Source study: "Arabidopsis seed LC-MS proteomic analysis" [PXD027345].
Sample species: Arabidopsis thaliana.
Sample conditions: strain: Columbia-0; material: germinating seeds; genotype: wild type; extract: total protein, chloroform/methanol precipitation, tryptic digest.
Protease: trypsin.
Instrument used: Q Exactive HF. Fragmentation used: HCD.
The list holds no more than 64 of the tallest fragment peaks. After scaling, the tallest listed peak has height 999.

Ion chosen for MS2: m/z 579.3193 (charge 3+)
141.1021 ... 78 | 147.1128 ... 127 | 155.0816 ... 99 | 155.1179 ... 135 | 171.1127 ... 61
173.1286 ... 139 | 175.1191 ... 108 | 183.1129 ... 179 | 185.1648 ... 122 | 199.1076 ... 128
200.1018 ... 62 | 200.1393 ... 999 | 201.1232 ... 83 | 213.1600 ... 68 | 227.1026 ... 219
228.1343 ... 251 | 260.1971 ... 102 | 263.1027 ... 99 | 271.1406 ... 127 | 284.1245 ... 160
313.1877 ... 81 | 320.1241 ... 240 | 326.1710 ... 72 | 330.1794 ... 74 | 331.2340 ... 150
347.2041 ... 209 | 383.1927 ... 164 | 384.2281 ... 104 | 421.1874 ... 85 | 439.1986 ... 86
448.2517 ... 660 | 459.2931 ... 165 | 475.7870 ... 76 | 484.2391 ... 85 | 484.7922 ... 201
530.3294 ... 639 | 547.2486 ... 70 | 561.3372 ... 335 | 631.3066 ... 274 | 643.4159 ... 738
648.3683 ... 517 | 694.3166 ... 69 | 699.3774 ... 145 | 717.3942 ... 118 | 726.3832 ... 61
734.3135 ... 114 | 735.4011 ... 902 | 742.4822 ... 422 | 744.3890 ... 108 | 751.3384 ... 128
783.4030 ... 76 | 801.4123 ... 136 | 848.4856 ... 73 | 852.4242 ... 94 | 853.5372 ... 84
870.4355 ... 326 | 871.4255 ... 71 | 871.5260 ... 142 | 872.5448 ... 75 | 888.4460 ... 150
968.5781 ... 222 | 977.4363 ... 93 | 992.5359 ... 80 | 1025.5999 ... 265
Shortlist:
#1 TPIGDFLGSLSSLTATR [90%]
Molecular formula: C76H126N20O26 | Precursor mass error: +12.0 ppm | Intensity explained: 40% | Measured neutral mass: 1734.936 Da | Order taken from the database: T1-P2, I3-D5, A15-T16
Peak labels: 735.40 (y7) | 448.25 (y4) | 648.37 (y6) | 561.34 (y5) | 870.44 (b9-H2O) | 631.31 (b6) | 320.12 (internal GDF) | 347.20 (y3) | 383.19 (internal PIGD) | 888.45 (b9) | 801.41 (b8) | 199.11 (b2) | 717.39 (y7-H2O) | 175.12 (y1) | 744.39 (b7) | 484.24 (b5) | 992.54 (y10) | 783.40 (b8-H2O) | 330.18 (y3-NH3) | 848.49 (y8) | 726.38 (b7-H2O) | 171.11 (a2)